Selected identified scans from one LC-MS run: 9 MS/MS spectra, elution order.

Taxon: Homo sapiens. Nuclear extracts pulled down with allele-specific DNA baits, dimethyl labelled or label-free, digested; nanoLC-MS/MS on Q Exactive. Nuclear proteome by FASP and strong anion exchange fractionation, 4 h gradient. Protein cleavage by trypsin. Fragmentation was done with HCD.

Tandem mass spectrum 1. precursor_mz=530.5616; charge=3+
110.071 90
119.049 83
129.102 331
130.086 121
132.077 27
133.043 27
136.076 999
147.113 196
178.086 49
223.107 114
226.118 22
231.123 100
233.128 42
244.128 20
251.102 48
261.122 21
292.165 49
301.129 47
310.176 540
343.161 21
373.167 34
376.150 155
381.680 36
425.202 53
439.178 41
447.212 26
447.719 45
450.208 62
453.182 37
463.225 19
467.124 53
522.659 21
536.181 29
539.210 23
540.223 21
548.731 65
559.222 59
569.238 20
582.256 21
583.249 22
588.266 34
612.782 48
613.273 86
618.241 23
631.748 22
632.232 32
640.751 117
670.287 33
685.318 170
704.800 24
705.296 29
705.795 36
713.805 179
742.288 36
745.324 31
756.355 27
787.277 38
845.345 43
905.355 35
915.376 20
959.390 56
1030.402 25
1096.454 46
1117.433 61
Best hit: YSDKHNC[Carbamidomethyl]PYDYK
Estimated probability: 0.99
Calculated mass: 1588.6616 Da
Bond coverage: 11 of 11
Protein match: AN1-type zinc finger protein 5 (ZFAND5, O76080)
Protein positions: 180-191
Marked peaks: 110.071 imm. H; 129.102 y1-H2O+; 130.086 y1-NH3+; 133.043 imm. C(cam); 136.076 imm. Y; 147.113 y1+; 223.107 a2+; 233.128 int. PY-CO; 244.128 int. DK; 251.102 b2+; 261.122 int. PY; 292.165 y2-H2O+; 310.176 y2+; 343.161 y5++; 373.167 b6++; 376.150 int. PYD; 425.202 y3+; 453.182 b7++; 536.181 int. C[Carbamidomethyl]PYD; 539.210 int. PYDY; 548.731 y8++; 588.266 y4+; 612.782 y9++; 613.273 b5-H2O+; 631.748 b10-H2O++; 640.751 b10++; 670.287 y10++; 685.318 y5+; 704.800 y11-H2O++; 705.296 y11-NH3++; 705.795 y11-NH3++ isotope; 713.805 y11++; 745.324 b6+; 845.345 y6+; 905.355 b7+; 959.390 y7+; 1096.454 y8+

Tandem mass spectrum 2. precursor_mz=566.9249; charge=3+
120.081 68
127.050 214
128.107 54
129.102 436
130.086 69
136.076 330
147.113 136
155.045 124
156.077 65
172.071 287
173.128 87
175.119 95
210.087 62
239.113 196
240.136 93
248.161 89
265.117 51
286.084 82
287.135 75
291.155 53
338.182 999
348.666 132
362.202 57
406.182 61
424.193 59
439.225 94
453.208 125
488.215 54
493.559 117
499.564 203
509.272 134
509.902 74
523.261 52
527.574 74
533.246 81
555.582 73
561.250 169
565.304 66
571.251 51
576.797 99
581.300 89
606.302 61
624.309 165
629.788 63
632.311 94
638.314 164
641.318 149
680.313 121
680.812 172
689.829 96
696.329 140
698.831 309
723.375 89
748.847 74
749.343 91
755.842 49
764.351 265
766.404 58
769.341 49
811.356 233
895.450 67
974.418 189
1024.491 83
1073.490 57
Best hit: GNMDEKEEKEFNTK
Estimated probability: 0.99
Calculated mass: 1697.7567 Da
Bond coverage: 12 of 13
Protein match: Zinc finger protein 638 (ZNF638, Q14966)
Protein positions: 1305-1318
Marked peaks: 120.081 imm. F; 129.102 y1-H2O+; 130.086 y1-NH3+; 147.113 y1+; 155.045 b2-NH3+; 172.071 b2+; 248.161 y2+; 286.084 b3-NH3+; 362.202 y3+; 439.225 y7-H2O++; 509.272 y4+; 509.902 y12+++; 561.250 precursor-NH3+++; 576.797 y9++; 632.311 y10-H2O++; 638.314 y5+; 641.318 y10++; 689.829 y11-H2O++; 698.831 y11++; 755.842 y12-NH3++; 764.351 y12++; 766.404 y6+; 895.450 y7+; 1024.491 y8+
Probable second peptide in the scan: VTHTGQVYDDKDYR, charge 3, m/z 566.27; its peaks: 175.119 y1+; 338.182 b3+; 453.208 y3+; 581.300 y4+; 624.309 b6+; 696.329 y5+; 723.375 b7+; 811.356 y6+; 974.418 y7+; 1073.490 y8+

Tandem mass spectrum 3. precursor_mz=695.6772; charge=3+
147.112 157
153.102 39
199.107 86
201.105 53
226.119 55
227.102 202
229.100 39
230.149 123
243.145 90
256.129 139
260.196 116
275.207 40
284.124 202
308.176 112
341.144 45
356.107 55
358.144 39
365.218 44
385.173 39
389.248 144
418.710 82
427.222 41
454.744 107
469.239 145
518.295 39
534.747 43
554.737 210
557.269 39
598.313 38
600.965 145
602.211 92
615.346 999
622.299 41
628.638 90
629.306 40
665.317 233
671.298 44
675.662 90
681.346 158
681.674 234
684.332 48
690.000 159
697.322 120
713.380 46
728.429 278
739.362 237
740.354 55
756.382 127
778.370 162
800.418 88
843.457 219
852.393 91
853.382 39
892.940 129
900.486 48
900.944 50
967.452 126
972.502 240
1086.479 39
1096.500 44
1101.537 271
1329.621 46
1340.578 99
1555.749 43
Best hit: [Carbamyl]-KETKPEPMEEDLPENKK
Estimated probability: 0.99
Calculated mass: 2084.0096 Da
Bond coverage: 13 of 16
Protein match: Stress-induced-phosphoprotein 1 (STIP1, P31948)
Protein positions: 207-223
Marked peaks: 147.112 y1+; 199.107 int. PE-CO; 201.105 int. PM-CO; 227.102 int. PE; 229.100 int. PM; 230.149 int. TK; 243.145 int. NK; 275.207 y2+; 284.124 b2-NH3+; 308.176 y5++; 341.144 int. PEN; 358.144 int. EPM; 385.173 b3-NH3+; 389.248 y3+; 418.710 b7-NH3++; 427.222 b7++; 469.239 int. PENK; 518.295 y4+; 557.269 b9++; 598.313 y5-NH3+; 602.211 int. PMEED; 615.346 y5+; 665.317 y11++; 690.000 precursor-NH3+++; 728.429 y6+; 739.362 b6-NH3+; 756.382 b6+; 778.370 y13++; 843.457 y7+; 892.940 y15++; 967.452 b8-NH3+; 972.502 y8+; 1096.500 b9-NH3+; 1101.537 y9+; 1329.621 y11+; 1340.578 b11-NH3+; 1555.749 y13+

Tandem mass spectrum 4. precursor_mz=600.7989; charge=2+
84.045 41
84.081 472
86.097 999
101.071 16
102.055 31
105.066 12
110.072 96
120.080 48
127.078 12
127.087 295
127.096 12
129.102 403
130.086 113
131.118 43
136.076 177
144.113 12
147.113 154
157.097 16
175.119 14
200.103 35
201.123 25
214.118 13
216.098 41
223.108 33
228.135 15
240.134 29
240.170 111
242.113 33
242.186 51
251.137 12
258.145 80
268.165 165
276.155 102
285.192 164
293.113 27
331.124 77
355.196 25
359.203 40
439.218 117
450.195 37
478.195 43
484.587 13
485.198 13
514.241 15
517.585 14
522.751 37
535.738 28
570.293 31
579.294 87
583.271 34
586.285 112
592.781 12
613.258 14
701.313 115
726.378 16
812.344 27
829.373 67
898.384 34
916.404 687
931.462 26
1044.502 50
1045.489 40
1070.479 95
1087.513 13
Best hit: [Carbamyl]-IKSQDFYEK
Estimated probability: 0.99
Calculated mass: 1199.5823 Da
Bond coverage: 8 of 8
Protein match: NADH dehydrogenase [ubiquinone] 1 alpha subcomplex assembly factor 2 (NDUFAF2, Q8N183)
Protein positions: 100-108
Marked peaks: 84.045 imm. E-H2O; 84.081 imm. K-NH3; 86.097 imm. L/I; 101.071 imm. Q; 102.055 imm. E; 120.080 imm. F; 129.102 a1+; 130.086 y1-NH3+; 136.076 imm. Y; 147.113 y1+; 157.097 b1+; 216.098 int. SQ; 258.145 y2-H2O+; 268.165 b2-NH3+; 276.155 y2+; 285.192 b2+; 293.113 int. YE; 331.124 int. SQD; 355.196 b3-NH3+; 439.218 y3+; 450.195 y7-NH3++; 478.195 int. SQDF; 514.241 y8-NH3++; 522.751 y8++; 586.285 y4+; 701.313 y5+; 812.344 y6-NH3+; 829.373 y6+; 916.404 y7+; 1044.502 y8+

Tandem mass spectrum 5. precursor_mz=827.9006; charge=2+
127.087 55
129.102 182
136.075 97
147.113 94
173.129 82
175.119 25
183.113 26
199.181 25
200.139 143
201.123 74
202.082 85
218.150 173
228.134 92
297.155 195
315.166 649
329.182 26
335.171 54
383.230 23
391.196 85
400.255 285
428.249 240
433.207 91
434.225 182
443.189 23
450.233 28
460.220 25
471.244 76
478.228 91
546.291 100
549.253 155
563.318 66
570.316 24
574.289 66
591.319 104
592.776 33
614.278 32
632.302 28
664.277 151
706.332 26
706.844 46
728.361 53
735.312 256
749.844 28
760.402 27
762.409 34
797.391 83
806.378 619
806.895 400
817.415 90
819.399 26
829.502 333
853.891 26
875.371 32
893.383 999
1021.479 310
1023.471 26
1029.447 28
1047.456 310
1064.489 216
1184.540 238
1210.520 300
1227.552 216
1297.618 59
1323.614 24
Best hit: LSNLYK[Carbamyl]SAADDSEAK
Estimated probability: 0.99
Calculated mass: 1653.7846 Da
Bond coverage: 11 of 14
Protein match: Nucleoprotein TPR (TPR, P12270)
Protein positions: 285-299
Marked peaks: 129.102 y1-H2O+; 136.075 imm. Y; 147.113 y1+; 173.129 a2+; 183.113 b2-H2O+; 200.139 y2-H2O+; 201.123 b2+; 202.082 int. SN; 218.150 y2+; 228.134 int. NL; 297.155 b3-H2O+; 315.166 b3+; 329.182 y3-H2O+; 335.171 int. YK[Carbamyl]; 391.196 int. NLY; 400.255 a4+; 428.249 b4+; 434.225 y4+; 478.228 int. SNLY; 549.253 y5+; 563.318 a5+; 574.289 b5-NH3+; 591.319 b5+; 614.278 y11++; 664.277 y6+; 735.312 y7+; 762.409 b6+; 875.371 y9-H2O+; 893.383 y9+; 1047.456 y10-NH3+; 1064.489 y10+; 1210.520 y11-NH3+; 1227.552 y11+; 1323.614 y12-NH3+

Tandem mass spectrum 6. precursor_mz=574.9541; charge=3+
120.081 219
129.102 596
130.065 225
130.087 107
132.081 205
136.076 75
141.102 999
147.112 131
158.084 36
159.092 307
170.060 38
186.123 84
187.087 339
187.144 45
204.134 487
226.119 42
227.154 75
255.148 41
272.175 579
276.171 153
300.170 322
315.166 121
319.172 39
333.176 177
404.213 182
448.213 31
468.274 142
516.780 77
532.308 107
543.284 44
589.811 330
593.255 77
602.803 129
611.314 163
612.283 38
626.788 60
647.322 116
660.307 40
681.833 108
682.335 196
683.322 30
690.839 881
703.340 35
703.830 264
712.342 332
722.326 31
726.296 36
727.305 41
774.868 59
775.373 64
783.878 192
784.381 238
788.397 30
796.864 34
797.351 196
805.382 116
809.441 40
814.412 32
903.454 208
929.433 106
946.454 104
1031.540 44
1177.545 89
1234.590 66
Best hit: [Carbamyl]-LWSDFKDQQKAEGK
Estimated probability: 0.99
Calculated mass: 1721.8373 Da
Bond coverage: 11 of 13
Protein match: Probable ATP-dependent RNA helicase DDX46 (DDX46, Q7L014)
Protein positions: 752-765
Marked peaks: 120.081 imm. F; 129.102 a1+; 130.087 y1-NH3+; 147.112 y1+; 158.084 y3-H2O++; 159.092 imm. W; 186.123 y2-H2O+; 204.134 y2+; 276.171 int. FK; 315.166 y3-H2O+; 333.176 y3+; 404.213 y4+; 532.308 y5+; 589.811 y10++; 647.322 y11++; 681.833 y12-H2O++; 690.839 y12++; 774.868 y13-H2O++; 775.373 y13-NH3++; 783.878 y13++; 784.381 y13++ isotope; 903.454 y8+; 1031.540 y9+

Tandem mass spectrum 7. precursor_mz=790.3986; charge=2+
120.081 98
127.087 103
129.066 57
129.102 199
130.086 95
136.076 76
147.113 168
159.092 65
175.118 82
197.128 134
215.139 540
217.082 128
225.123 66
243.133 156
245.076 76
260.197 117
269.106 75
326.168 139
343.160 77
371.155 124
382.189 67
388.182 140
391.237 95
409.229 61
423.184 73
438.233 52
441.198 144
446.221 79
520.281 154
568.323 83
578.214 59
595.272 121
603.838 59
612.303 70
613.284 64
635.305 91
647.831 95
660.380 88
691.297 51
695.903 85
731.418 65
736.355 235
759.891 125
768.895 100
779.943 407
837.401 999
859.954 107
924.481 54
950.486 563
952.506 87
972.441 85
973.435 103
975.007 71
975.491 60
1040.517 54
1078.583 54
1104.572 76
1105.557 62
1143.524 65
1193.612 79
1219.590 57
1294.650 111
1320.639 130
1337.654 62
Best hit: [Carbamyl]-EITDKITTDEMIK
Estimated probability: 0.90
Also possible: EITDK[Carbamyl]ITTDEMIK, 0.10
The doubt is over which residue is modified.
Calculated mass: 1578.7811 Da
Bond coverage: 11 of 12
Protein match: Sister chromatid cohesion protein PDS5 homolog A (PDS5A, Q29RF7)
Protein positions: 31-43
Marked peaks (first sequence): 129.102 y1-H2O+; 130.086 y1-NH3+; 147.113 y1+; 260.197 y2+; 391.237 y3+; 520.281 y4+; 612.303 b5-H2O+; 613.284 b5-NH3+; 635.305 y5+; 647.831 y11++; 736.355 y6+; 837.401 y7+; 950.486 y8+; 1078.583 y9+; 1193.612 y10+; 1294.650 y11+

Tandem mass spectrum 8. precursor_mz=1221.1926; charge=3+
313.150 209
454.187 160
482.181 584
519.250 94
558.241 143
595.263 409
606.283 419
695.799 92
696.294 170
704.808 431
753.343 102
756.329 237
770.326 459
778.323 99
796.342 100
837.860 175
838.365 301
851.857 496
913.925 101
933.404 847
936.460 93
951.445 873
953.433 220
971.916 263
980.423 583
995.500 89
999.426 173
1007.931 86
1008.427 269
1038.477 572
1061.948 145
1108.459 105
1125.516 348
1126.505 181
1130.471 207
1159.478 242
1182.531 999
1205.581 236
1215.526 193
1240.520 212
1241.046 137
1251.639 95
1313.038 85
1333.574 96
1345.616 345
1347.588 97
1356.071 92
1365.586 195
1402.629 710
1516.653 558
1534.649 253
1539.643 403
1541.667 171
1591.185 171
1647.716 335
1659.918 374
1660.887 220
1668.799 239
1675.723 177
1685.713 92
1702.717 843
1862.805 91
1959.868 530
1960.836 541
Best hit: [Acetyl]-MNGHISNHPSSFGMYPSQMNGYGSSPTFSQTDR
Estimated probability: 0.99
Calculated mass: 3660.5457 Da
Bond coverage: 19 of 32
Protein match: Epidermal growth factor receptor kinase substrate 8 (EPS8, Q12929)
Protein positions: 1-33
Marked peaks: 313.150 int. PSQ; 454.187 a4+; 482.181 b4+; 519.250 y4+; 595.263 b5+; 606.283 y5+; 695.799 b13-H2O++; 696.294 b13-NH3++; 704.808 b13++; 753.343 y6+; 770.326 b14++; 778.323 b7-H2O+; 796.342 b7+; 851.857 b15++; 933.404 b8+; 951.445 y8+; 971.916 y18-NH3++; 980.423 y18++; 999.426 b18-NH3++; 1007.931 b18++; 1038.477 y9+; 1061.948 y19++; 1125.516 y10+; 1130.471 b20++; 1182.531 y11+; 1215.526 precursor-NH3+++; 1240.520 b22++; 1333.574 b12-H2O+; 1345.616 y12+; 1356.071 b25++; 1402.629 y13+; 1516.653 y14+; 1539.643 b14+; 1647.716 y15+; 1685.713 b15-NH3+; 1702.717 b15+; 1862.805 y17+; 1959.868 y18+

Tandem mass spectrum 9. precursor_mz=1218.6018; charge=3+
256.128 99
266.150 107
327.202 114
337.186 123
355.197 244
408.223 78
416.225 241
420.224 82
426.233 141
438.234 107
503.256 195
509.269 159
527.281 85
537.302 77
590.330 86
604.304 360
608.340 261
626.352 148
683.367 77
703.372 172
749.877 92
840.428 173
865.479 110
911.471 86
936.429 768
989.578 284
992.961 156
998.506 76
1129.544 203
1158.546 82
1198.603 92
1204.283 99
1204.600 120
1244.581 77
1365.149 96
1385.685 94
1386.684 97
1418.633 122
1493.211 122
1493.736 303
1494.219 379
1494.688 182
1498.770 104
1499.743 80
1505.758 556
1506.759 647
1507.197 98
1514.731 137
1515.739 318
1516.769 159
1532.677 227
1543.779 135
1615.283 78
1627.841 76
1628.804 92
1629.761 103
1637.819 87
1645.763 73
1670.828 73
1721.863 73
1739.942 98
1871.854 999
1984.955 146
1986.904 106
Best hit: APSVATVGSIC[Carbamidomethyl]DLNLK[Carbamyl]IPEINSSDMSAHVTSPSGR
Estimated probability: 0.99
Calculated mass: 3652.7825 Da
Bond coverage: 23 of 34
Protein match: Filamin-B (FLNB, O75369)
Protein positions: 2105-2139
Marked peaks: 256.128 b3+; 327.202 a4+; 337.186 b4-H2O+; 355.197 b4+; 408.223 b5-H2O+; 416.225 y4+; 426.233 b5+; 503.256 y5+; 509.269 b6-H2O+; 527.281 b6+; 604.304 y6+; 608.340 b7-H2O+; 626.352 b7+; 683.367 b8+; 703.372 y7+; 840.428 y8+; 865.479 b10-H2O+; 911.471 y9+; 936.429 y18++; 992.961 y19++; 998.506 y10+; 1129.544 y11+; 1158.546 b12+; 1244.581 y12+; 1385.685 b14+; 1386.684 b14+ isotope; 1418.633 y14+; 1498.770 b15+; 1514.731 y28++; 1532.677 y15+; 1645.763 y16+; 1871.854 y18+; 1984.955 y19+